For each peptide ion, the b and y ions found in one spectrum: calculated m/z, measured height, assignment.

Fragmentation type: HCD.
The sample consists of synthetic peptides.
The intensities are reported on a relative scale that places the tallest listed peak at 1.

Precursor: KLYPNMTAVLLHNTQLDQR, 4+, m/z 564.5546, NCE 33
	175.119,0.65 y1
	242.186,0.07 b2
	266.148,0.31 y4^2
	303.178,1.00 y2
	308.676,0.04 b5^2
	405.250,0.25 b3
	418.204,0.14 y3
	424.720,0.03 b7^2
	502.302,0.08 b4
	506.252,0.47 y8^2
	531.289,0.19 y4
	562.794,0.25 y9^2
	566.315,0.02 b10^2
	616.345,0.55 b5
	619.336,0.32 y10^2
	659.347,0.11 y5
	668.870,0.27 y11^2
	704.389,0.33 y12^2
	747.386,0.19 b6
	754.913,0.15 y13^2
	760.395,0.12 y6
	820.433,0.03 y14^2
	848.433,0.03 b7
	874.438,0.24 y7
	877.454,0.03 y15^2
	919.471,0.06 b8
	1011.497,0.15 y8
	1018.539,0.02 b9
	1124.581,0.06 y9

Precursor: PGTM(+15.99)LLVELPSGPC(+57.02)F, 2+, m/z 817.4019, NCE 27
	326.117,0.02 y2
	403.165,0.06 b4
	423.170,0.24 y3
	480.191,0.16 y4
	516.249,0.10 b5
	567.223,0.03 y5
	629.333,0.22 b6
	664.276,1.00 y6
	728.401,0.20 b7
	777.360,0.25 y7
	857.444,0.26 b8
	970.528,0.37 b9
	1005.471,0.05 y9
	1154.613,0.05 b11
	1211.634,0.08 b12

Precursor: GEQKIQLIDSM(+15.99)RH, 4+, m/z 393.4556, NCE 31
	156.077,0.56 y1
	187.071,0.47 b2
	230.110,0.01 y3^2
	258.790,0.01 y6^3
	273.626,0.49 y4^2
	312.178,0.12 y2
	315.130,0.07 b3
	331.140,0.38 y5^2
	387.682,0.39 y6^2
	399.229,0.02 b7^2
	419.564,0.06 y10^3
	443.225,0.03 b4
	444.224,0.23 y7^2
	459.213,0.09 y3
	508.253,0.09 y8^2
	546.245,0.42 y4
	556.309,0.07 b5
	564.795,0.10 y9^2
	628.843,0.03 y10^2
	661.272,1.00 y5
	684.367,0.03 b6
	774.356,0.23 y6
	797.452,0.02 b7
	887.440,0.08 y7

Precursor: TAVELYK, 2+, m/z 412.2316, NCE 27
	147.113,0.12 y1
	173.092,0.76 b2
	272.160,0.05 b3
	276.655,0.01 y4^2
	310.176,0.34 y2
	326.189,0.07 y5^2
	361.708,0.02 y6^2
	401.203,0.02 b4
	423.260,0.23 y3
	514.287,0.01 b5
	552.303,0.33 y4
	651.371,1.00 y5
	677.350,0.01 b6
	722.408,0.29 y6